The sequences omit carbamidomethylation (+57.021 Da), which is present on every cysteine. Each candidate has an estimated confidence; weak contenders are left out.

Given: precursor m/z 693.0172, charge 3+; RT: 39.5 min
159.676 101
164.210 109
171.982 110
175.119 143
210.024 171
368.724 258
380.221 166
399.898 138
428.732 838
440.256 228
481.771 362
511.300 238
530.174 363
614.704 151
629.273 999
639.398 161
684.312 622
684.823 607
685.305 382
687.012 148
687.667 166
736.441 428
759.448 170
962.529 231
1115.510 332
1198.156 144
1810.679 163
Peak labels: 736.441 [y7] | 481.771 [y9 2+] | 1115.510 [b12] | 368.724 [y7 2+] | 511.300 [y5] | 962.529 [y9] | 440.256 [y4] | 639.398 [y6] | 687.012 [parent-H2O 3+] | 175.119 [y1]
Proposed peptides:
1. AAPRAQSGSDSSPEPKAPAPR: very likely, 90%
PTMs: none
Mass error: -2.4 ppm
Share of listed intensity explained: 32%
Cleavages seen: 6 of 20
Neutral mass: 2076.030 Da
Residues the ladder does not order: A1-S12, P13-E14, P18-P20

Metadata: Species in the dataset: Homo sapiens and Mus musculus. The digest was prepared with trypsin. Instrument for these spectra: Q Exactive.